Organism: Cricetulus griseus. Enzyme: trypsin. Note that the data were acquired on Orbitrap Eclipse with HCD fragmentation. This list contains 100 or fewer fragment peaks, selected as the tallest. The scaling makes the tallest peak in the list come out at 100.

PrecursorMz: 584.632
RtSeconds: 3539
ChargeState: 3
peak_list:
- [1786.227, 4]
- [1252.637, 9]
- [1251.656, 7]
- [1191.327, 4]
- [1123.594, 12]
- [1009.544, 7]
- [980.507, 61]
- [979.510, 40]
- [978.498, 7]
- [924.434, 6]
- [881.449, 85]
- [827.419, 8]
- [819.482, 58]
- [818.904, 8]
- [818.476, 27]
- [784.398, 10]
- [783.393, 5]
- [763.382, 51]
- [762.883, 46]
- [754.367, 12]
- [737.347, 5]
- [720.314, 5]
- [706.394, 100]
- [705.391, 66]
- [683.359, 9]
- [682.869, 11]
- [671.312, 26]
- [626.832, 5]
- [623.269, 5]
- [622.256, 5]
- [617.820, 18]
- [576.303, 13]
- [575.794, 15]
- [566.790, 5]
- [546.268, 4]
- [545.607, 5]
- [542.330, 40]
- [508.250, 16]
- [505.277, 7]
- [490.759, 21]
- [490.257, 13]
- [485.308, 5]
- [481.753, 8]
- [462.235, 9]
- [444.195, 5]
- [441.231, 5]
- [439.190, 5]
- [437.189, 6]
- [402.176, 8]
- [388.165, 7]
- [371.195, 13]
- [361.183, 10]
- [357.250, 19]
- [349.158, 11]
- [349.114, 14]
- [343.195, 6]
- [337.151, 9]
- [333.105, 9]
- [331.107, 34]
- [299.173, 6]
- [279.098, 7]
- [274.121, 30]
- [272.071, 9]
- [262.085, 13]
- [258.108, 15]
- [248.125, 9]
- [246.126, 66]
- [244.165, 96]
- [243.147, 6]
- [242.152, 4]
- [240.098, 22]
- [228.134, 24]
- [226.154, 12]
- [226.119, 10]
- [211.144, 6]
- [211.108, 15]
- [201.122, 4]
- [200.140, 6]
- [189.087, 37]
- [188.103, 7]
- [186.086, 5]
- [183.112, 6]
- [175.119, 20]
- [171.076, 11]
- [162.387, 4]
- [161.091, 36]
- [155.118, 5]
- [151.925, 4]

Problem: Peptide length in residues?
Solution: Number of residues: 14.

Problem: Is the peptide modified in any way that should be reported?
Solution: Yes. Modification(s): carbamidomethylation on C3.

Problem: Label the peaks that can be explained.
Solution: [(175.119, "y1"), (361.183, "y3"), (508.250, "y4"), (671.312, "y5"), (784.398, "y6"), (881.449, "y7"), (441.231, "y7 2+"), (1009.544, "y8"), (505.277, "y8 2+"), (1123.594, "y9"), (1251.656, "y10"), (682.869, "y11 2+"), (762.883, "y12 2+"), (228.134, "b2"), (388.165, "b3"), (617.820, "y10-NH3 2+"), (754.367, "y12-NH3 2+"), (211.108, "b2-NH3"), (200.140, "a2"), (763.382, "y12 2+ iso1")]

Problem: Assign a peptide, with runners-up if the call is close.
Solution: VQC[+57.0215]IQNKPLYFADR (confidence 99%)

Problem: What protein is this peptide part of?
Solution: Annexin (Anxa2, A0A8C2QG32), residues 260 to 273.